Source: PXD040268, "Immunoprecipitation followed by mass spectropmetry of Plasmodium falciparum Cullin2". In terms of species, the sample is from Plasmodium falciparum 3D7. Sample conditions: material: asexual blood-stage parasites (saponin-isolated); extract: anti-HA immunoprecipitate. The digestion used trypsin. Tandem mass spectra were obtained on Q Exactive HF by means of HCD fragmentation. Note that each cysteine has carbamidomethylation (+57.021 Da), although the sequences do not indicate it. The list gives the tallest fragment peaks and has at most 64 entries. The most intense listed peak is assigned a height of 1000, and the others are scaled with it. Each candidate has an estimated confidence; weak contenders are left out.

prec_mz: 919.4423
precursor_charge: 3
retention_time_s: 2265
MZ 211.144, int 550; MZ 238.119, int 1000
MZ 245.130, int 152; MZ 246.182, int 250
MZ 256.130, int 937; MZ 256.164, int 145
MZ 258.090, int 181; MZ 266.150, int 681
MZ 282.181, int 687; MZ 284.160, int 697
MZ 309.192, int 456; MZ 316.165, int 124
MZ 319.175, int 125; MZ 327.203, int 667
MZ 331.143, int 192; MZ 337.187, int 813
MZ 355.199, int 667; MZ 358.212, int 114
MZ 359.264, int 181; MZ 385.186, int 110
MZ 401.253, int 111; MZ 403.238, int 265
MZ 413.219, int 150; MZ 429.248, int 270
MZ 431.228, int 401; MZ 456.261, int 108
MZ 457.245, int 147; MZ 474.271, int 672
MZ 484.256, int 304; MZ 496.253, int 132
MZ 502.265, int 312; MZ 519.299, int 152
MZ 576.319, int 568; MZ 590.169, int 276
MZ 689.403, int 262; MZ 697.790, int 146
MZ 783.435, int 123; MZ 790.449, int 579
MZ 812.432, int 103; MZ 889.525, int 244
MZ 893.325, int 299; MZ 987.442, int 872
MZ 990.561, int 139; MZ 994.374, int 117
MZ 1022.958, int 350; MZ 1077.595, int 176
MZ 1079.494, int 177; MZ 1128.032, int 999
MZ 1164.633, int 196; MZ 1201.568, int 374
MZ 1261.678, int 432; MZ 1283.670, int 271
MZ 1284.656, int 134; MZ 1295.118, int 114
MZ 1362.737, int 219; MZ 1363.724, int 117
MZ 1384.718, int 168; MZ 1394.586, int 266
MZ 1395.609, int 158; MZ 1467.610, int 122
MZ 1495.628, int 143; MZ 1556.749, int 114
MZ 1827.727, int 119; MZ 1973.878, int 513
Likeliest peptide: APSVFPLAPCCGDTPSSTVTLGCLVK with a sodium ion in place of a proton (+21.982 Da) (unlocalised) 0.90
Labelled peaks: 211.144 is internal PL, 238.119 is b3-H2O, 245.130 is internal FP, 246.182 is y2, 256.130 is b3, 258.090 is internal PC, 266.150 is internal PSV-H2O, 282.181 is internal PLA, 284.160 is internal PSV, 327.203 is a4, 331.143 is internal LGC, 337.187 is b4-H2O, 355.199 is b4, 358.212 is internal FPL, 359.264 is y3, 429.248 is internal FPLA, 431.228 is internal PSVF, 474.271 is a5, 484.256 is b5-H2O, 502.265 is b5, 519.299 is y4, 576.319 is y5, 689.403 is y6, 783.435 is b8, 790.449 is y7, 889.525 is y8, 987.442 is y18++, 990.561 is y9, 1022.958 is y19++, 1077.595 is y10, 1079.494 is y20++, 1128.032 is y21++, 1164.633 is y11, 1201.568 is y22++, 1261.678 is y12, 1362.737 is y13, 1394.586 is b13, 1495.628 is b14, 1556.749 is y15, 1973.878 is y18